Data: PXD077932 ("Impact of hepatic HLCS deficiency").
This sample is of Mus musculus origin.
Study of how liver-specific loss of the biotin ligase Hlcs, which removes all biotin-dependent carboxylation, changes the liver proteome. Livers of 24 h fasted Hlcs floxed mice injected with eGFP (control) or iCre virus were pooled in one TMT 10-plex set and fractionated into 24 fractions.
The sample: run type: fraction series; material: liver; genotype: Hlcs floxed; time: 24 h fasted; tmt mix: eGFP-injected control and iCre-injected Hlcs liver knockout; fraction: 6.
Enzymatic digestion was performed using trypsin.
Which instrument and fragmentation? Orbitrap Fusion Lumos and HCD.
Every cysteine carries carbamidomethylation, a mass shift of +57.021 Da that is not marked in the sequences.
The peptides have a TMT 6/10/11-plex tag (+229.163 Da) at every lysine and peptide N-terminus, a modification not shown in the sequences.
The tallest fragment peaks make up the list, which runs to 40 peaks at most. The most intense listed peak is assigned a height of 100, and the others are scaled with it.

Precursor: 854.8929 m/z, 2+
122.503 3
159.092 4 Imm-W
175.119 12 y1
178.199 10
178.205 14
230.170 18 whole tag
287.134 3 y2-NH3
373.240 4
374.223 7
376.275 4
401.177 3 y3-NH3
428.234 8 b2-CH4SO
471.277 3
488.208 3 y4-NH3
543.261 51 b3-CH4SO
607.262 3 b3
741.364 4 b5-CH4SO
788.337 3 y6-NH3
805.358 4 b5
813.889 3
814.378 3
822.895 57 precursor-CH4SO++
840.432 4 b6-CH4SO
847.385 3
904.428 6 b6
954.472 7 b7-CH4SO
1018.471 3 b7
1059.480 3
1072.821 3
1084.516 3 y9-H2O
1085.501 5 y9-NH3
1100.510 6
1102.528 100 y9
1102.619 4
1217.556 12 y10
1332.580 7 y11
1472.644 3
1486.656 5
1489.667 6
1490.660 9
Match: M[Oxidation]DDPTVNWSNER 99%
Molecular formula: C68[13C]4H110N19[15N]O26S; Precursor error: -0.8 ppm; Intensity explained: 77%; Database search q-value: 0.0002; Taxon: Mus musculus; Neutral mass: 1707.771 Da; Order not shown by the fragments: P4-T5, W8-E11